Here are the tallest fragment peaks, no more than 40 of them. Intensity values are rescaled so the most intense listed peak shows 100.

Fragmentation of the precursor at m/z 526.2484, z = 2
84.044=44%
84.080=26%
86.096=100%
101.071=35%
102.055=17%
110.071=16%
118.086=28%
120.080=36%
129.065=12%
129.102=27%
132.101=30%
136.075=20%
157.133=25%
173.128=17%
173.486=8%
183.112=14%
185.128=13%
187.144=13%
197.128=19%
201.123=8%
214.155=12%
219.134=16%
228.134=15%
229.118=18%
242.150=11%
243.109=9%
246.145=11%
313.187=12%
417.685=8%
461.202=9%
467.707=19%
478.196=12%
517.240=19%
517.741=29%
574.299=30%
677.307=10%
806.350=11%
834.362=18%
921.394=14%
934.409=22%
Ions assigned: 118.09: y1+ +V | 246.15: y2+ +Q | 478.20: y4+ +CE | 185.13: b2+ +AI | 313.19: b3+ +Q | 574.30: b5+ +NF | 677.31: b6+ +C | 806.35: b7+ +E | 934.41: b8+ +Q | 228.13: y2-H2O+ | 229.12: y2-NH3+ | 157.13: a2+ | 517.24: p-H2O++ | 214.16: int IQ-CO | 242.15: int IQ | 243.11: int QN | 84.04: imm. E-H2O | 86.10: imm. L/I | 101.07: imm. Q | 102.06: imm. E | 120.08: imm. F
Putative peptide: AIQNFCEQV
ID confidence: 99%
Calculated monoisotopic mass: 1050.4804 Da | Precursor error: +1.7 ppm | Protein: ADP-ribosylation factor-binding protein GGA2 (GGA2, Q9UJY4) | Protein positions: 45-53 | Protein's organism: Homo sapiens | Order not shown by the fragments: A1-I2, N4-F5

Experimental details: Derived from Homo sapiens. Recorded for this sample: run type: fraction series; strain: SK-N-MC expressing HLA-A*02:01; material: cells; health: Ewing sarcoma; treatment: interferon gamma; dose: 100 IU/mL; time: 24 h; extract: HLA class I peptides (bb7.2 immunoprecipitation); fraction: 9. Proteolytic digestion was not part of the sample preparation. Fragmentation was carried out by HCD, with Orbitrap Fusion as the instrument.